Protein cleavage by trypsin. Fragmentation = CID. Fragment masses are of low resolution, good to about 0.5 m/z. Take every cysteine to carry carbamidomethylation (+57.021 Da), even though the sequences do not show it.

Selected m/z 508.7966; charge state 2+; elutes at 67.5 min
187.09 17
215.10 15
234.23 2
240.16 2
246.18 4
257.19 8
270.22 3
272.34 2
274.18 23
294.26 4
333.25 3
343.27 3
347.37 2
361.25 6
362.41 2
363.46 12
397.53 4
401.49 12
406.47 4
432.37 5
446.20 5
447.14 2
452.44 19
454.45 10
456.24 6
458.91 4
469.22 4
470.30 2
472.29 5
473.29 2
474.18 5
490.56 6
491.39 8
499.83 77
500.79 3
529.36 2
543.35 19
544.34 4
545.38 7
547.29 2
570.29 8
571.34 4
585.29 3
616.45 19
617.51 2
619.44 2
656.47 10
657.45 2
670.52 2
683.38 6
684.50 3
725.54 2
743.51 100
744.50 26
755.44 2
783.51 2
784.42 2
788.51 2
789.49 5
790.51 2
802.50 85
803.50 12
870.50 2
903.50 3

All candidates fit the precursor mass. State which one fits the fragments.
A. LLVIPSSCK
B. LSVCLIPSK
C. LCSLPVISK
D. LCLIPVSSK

C, LCSLPVISK. b and y ions that find a matching peak: 4 for A, 5 for B, 16 for C and 8 for D.

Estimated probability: 90%
Explained peaks: 234.23 (y2+); 246.18 (a2+); 272.34 (y5++); 274.18 (b2+); 333.25 (a3+); 343.27 (b3-H2O+); 361.25 (b3+); 362.41 (b3+ isotope); 363.46 (y7-H2O++); 452.44 (y8++); 456.24 (b4-H2O+); 474.18 (b4+); 499.83 (precursor-H2O++); 543.35 (y5+); 544.34 (y5+ isotope); 571.34 (b5+); 656.47 (y6+); 657.45 (y6+ isotope); 725.54 (y7-H2O+); 743.51 (y7+); 744.50 (y7+ isotope); 783.51 (b7+); 870.50 (b8+); 903.50 (y8+)